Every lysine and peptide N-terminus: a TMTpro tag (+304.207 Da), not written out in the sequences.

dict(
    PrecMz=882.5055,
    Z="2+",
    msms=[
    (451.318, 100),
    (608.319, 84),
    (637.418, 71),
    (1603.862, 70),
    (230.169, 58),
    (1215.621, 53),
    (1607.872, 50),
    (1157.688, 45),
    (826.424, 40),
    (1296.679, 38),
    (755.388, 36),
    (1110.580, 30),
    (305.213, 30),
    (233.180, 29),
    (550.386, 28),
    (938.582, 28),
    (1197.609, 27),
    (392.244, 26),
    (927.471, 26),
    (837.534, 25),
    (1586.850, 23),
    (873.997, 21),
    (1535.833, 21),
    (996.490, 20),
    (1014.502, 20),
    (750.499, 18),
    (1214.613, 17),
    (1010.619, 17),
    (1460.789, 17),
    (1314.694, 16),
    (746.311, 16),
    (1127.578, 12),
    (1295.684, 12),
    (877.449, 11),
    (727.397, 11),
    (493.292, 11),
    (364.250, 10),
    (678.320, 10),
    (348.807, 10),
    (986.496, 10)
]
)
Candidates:
* STDFATSLSVK	high, 99%
Modified residues: only the fixed ones | Monoisotopic mass: 1762.9962 Da | Bond coverage: 10 of 10 | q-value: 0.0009 | From protein: Titin (Ttn, A2ASS6) | Location: 24383-24393 | Species: Mus musculus | Neutral mass: 1762.996 Da | Order taken from the database: none
Peak assignments: 305.213: intact tag, 364.250: a1, 392.244: b1, 451.318: y1, 493.292: b2, 550.386: y2, 608.319: b3, 637.418: y3, 727.397: a4, 750.499: y4, 755.388: b4, 826.424: b5, 837.534: y5, 873.997: parent-NH3^2, 927.471: b6, 938.582: y6, 996.490: b7-H2O, 1014.502: b7, 1127.578: b8, 1214.613: b9, 1295.684: b10-H2O

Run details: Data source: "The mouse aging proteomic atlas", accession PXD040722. Organism(s): Mus musculus. Cleaved with trypsin. Recorded on Orbitrap Fusion Lumos.